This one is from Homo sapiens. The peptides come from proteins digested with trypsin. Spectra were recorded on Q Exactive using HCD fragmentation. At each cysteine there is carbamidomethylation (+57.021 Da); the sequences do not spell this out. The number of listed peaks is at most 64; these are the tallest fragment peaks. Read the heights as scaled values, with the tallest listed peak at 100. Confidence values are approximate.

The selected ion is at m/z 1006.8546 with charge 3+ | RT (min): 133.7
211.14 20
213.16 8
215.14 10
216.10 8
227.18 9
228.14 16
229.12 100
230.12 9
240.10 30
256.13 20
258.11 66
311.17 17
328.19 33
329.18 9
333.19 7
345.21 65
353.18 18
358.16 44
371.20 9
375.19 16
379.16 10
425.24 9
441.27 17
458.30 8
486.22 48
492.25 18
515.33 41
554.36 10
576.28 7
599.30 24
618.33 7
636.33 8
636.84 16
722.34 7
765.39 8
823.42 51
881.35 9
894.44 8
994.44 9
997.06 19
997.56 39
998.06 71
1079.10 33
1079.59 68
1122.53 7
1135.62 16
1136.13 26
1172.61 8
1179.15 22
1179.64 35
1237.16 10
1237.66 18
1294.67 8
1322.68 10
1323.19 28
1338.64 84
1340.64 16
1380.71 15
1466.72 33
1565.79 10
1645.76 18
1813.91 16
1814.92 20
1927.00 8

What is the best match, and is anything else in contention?
* DLEQILTQYTTFVKPAFEEFCLPTK | highly likely

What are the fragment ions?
[(229.12, "b2"), (328.19, "y3-17"), (345.21, "y3"), (353.18, "int(LEQ-18)"), (358.16, "b3"), (371.20, "int(LEQ)"), (441.27, "y4-17"), (458.30, "y4"), (486.22, "b4"), (599.30, "b5"), (618.33, "y5"), (765.39, "y6"), (894.44, "y7"), (1322.68, "y22-17^2"), (1323.19, "y22-17^2 isotope"), (1338.64, "y11"), (1466.72, "y12"), (1565.79, "y13"), (1813.91, "y15"), (1814.92, "y15 isotope")]